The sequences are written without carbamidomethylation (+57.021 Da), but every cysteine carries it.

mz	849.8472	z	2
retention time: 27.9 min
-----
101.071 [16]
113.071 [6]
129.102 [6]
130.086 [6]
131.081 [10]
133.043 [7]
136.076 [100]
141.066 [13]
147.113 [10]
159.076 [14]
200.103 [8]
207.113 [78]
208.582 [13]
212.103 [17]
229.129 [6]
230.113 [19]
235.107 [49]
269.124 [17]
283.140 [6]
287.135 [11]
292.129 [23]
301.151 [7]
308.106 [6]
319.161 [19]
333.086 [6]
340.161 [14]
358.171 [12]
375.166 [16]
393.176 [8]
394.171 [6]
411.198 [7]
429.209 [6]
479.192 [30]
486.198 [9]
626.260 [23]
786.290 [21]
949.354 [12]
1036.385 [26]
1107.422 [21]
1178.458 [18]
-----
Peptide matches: {"YAGTQAASYCFCGDK": "99%"}
Mods: only the fixed ones
Elemental formula: C72H103N19O25S2
Precursor error: -0.9 ppm
Matched intensity: 89%
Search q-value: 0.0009
Measured neutral mass: 1697.680 Da
Order taken from the database: Y1-A2, G13-D14
Ion assignments: 147.113 y1, 319.161 y3, 479.192 y4, 626.260 y5, 786.290 y6, 949.354 y7, 1036.385 y8, 1107.422 y9, 1178.458 y10, 235.107 b2, 292.129 b3, 393.176 b4, 129.102 y1-H2O, 130.086 y1-NH3, 301.151 y3-H2O, 375.166 b4-H2O, 207.113 a2, 131.081 internal GT-CO, 141.066 internal GT-H2O, 159.076 internal GT, 200.103 internal QA, 212.103 internal TQ-H2O, 230.113 internal TQ, 269.124 internal GTQ-H2O, 287.135 internal GTQ, 308.106 internal CF, 333.086 internal CGD, 358.171 internal AGTQ, 101.071 imm. Q, 133.043 imm. C(cam), 136.076 imm. Y

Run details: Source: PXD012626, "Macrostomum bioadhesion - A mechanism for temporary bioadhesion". Species sampled: Macrostomum lignano. Conditions of this sample: strain: DV1; material: adhesive footprints. The enzyme used for digestion was trypsin. Acquisition details: instrument Q Exactive, fragmentation HCD.